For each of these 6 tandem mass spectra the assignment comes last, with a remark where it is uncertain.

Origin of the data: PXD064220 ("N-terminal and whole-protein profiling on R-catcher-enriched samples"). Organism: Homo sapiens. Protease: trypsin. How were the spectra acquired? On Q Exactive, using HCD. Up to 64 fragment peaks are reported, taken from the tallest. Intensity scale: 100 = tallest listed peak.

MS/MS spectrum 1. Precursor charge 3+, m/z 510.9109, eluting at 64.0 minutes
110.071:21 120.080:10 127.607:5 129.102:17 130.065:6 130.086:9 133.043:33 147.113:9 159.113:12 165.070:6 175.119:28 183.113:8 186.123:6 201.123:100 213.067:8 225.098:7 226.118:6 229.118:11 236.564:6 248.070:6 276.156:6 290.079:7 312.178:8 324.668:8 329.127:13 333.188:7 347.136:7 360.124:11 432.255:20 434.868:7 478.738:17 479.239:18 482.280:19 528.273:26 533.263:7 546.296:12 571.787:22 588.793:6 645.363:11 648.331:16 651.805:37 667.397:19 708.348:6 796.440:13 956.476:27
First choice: DLC[+57.0215]SVC[+57.0215]EGKGLHR
Chance of being right: 99%
Other candidates: none close
Modified residues: carbamidomethylation on C3 and carbamidomethylation on C6
Calculated mass: 1529.7079 Da
Protein: Sequestosome-1 (SQSTM1, Q13501)
Species: Homo sapiens
What each peak is:
  175.119 y1
  312.178 y2
  482.280 y4
  667.397 y6
  796.440 y7
  956.476 y8
  478.738 y8^2
  528.273 y9^2
  571.787 y10^2
  651.805 y11^2
  708.348 y12^2
  229.118 b2
  201.123 a2
  186.123 internal-GK
  248.070 internal-C[+57.0215]S
  290.079 internal-C[+57.0215]E
  329.127 internal-C[+57.0215]SV-18
  347.136 internal-C[+57.0215]SV
  110.071 imm(H)
  133.043 imm(C(cam))
  479.239 y8^2 iso1

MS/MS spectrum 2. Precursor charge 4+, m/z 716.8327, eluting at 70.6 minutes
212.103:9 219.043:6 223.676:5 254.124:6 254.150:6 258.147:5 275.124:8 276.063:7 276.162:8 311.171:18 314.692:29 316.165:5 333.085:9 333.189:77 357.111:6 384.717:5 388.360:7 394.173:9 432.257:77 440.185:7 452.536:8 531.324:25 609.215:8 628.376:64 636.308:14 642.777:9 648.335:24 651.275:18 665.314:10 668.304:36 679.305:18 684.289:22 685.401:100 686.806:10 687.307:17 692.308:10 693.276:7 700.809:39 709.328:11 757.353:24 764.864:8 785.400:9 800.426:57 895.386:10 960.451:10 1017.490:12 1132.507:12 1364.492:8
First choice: AQEAPRNM[+15.9949]VHPNVIC[+57.0215]DGC[+57.0215]NGPVVGTR
Chance of being right: 55%
Other candidates: none close
What each peak is:
  276.162 y2
  333.189 y3
  432.257 y4
  531.324 y5
  628.376 y6
  314.692 y6^2
  685.401 y7
  316.165 y3-17
  636.308 b6-17
  212.103 internal-PN
  254.150 internal-GPV
  276.063 internal-C[+57.0215]D
  311.171 internal-PNV
  333.085 internal-C[+57.0215]DG

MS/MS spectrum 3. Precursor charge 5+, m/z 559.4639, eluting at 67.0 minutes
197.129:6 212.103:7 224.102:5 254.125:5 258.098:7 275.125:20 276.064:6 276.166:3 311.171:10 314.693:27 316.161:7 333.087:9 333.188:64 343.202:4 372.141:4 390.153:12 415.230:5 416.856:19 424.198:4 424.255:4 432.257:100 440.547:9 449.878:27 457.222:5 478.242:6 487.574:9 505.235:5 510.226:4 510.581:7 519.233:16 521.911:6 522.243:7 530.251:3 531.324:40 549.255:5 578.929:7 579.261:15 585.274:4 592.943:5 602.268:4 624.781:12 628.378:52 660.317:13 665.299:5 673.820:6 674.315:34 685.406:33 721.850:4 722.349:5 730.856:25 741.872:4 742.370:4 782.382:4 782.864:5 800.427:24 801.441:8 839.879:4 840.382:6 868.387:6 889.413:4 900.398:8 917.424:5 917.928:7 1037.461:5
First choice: QEAPRNM[+15.9949]VHPNVIC[+57.0215]DGC[+57.0215]NGPVVGTR
Chance of being right: 80%
Other candidates: none close
What each peak is:
  276.166 y2
  333.188 y3
  432.257 y4
  531.324 y5
  628.378 y6
  314.693 y6^2
  685.406 y7
  343.202 y7^2
  889.413 b15^2
  917.928 b16^2
  316.161 y3-17
  415.230 y4-17
  917.424 y17-18^2
  197.129 internal-PV
  212.103 internal-PN
  276.064 internal-C[+57.0215]D
  311.171 internal-PNV
  333.087 internal-C[+57.0215]DG
  424.255 internal-PNVI

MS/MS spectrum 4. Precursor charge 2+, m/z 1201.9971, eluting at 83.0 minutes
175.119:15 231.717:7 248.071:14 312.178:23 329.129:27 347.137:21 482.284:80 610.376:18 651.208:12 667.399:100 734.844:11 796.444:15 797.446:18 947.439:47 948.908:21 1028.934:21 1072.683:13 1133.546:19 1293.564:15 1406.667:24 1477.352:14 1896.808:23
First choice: C[+57.0215]SVC[+57.0215]PDYDLC[+57.0215]SVC[+47.9847]EGKGLHR
Chance of being right: 90%
Other candidates: none close
Modified residues: carbamidomethylation on C1, carbamidomethylation on C4, carbamidomethylation on C10 and trioxidation on C13
Calculated mass: 2401.9759 Da
Protein: Sequestosome-1 (SQSTM1, Q13501)
Species: Homo sapiens
What each peak is:
  175.119 y1
  312.178 y2
  482.284 y4
  610.376 y5
  667.399 y6
  796.444 y7
  947.439 y8
  1133.546 y10
  1293.564 y11
  1406.667 y12
  1896.808 y16
  948.908 y16^2
  1028.934 y17^2
  248.071 b2
  347.137 b3
  329.129 b3-18

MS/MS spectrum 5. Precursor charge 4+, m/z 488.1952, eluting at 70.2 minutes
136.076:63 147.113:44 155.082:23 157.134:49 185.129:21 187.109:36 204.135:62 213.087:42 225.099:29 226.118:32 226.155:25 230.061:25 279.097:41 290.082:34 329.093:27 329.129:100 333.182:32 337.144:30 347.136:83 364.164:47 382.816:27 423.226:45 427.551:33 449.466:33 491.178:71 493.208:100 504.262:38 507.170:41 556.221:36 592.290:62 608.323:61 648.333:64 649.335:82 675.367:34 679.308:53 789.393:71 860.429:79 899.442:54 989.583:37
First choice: C[+57.0215]SVC[+57.0215]PDYDLC[+57.0215]SVC[+57.0215]EGK at M+1
Chance of being right: 90%
Other candidates: none close
Modified residues: carbamidomethylation on C1, carbamidomethylation on C4, carbamidomethylation on C10 and carbamidomethylation on C13
Calculated mass: 1947.7471 Da
Protein: Sequestosome-1 (SQSTM1, Q13501)
Species: Homo sapiens
What each peak is:
  147.113 y1
  204.135 y2
  493.208 y4
  679.308 y6
  347.136 b3
  507.170 b4
  187.109 y2-17
  230.061 b2-18
  329.129 b3-18
  491.178 internal-PDYD
  136.076 imm(Y)

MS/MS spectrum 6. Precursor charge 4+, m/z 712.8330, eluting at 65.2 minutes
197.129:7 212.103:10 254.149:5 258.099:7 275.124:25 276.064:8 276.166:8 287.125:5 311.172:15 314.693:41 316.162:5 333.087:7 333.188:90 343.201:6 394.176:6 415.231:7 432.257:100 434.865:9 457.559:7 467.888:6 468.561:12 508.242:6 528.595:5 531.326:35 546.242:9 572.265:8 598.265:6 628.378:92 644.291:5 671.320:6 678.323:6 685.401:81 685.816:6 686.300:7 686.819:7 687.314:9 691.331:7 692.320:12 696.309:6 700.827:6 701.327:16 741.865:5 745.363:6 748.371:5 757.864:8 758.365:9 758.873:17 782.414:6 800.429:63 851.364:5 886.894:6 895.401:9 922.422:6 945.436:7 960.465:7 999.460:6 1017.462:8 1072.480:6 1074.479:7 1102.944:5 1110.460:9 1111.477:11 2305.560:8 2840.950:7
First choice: AQEAPRNMVHPNVIC[+57.0215]DGC[+57.0215]NGPVVGTR
Chance of being right: 90%
Other candidates: none close
Modified residues: carbamidomethylation on C15 and carbamidomethylation on C18
Calculated mass: 2847.3327 Da
Protein: Sequestosome-1 (SQSTM1, Q13501)
Species: Homo sapiens
What each peak is:
  276.166 y2
  333.188 y3
  432.257 y4
  531.326 y5
  628.378 y6
  314.693 y6^2
  685.401 y7
  343.201 y7^2
  945.436 b17^2
  316.162 y3-17
  415.231 y4-17
  782.414 y8-17
  999.460 y10-17
  197.129 internal-PV
  212.103 internal-PN
  254.149 internal-GPV
  276.064 internal-C[+57.0215]D
  311.172 internal-PNV
  333.087 internal-C[+57.0215]DG